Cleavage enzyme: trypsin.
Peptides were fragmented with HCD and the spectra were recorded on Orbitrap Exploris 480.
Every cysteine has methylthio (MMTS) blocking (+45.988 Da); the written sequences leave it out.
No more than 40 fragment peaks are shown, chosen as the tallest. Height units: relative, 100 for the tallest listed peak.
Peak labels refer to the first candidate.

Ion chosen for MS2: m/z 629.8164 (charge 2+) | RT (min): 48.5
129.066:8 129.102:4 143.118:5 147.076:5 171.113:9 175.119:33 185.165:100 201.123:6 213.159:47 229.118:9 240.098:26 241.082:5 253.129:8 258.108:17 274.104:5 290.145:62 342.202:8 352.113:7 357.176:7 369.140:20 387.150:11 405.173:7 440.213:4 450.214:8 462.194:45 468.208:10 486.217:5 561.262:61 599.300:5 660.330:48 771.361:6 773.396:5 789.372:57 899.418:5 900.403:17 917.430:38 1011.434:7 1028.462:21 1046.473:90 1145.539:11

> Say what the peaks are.
y1: 175.12
y2: 290.15
y3: 405.17
y4: 462.19
y5: 561.26
y6: 660.33
y7: 789.37
y8: 917.43
y9: 1046.47
y10: 1145.54
b2: 213.16
b3: 342.20
b5: 599.30
y7-H2O: 771.36
y8-H2O: 899.42
y8-NH3: 900.40
y8-H2O^2+: 450.21
y9-H2O: 1028.46
a2: 185.17
internal VE-CO: 201.12
internal VE: 229.12
internal EQ-H2O: 240.10
internal EQ: 258.11
internal VEQ: 357.18
internal EQE-H2O: 369.14
internal EQE: 387.15
internal VEQE: 486.22

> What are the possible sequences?
LVEQEVVGDDR
Estimated confidence: 0.99
Competing matches: -

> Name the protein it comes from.
ABC transporter domain-containing protein (AXG93_4343s1270, A0A176VU79), residues 232 to 242.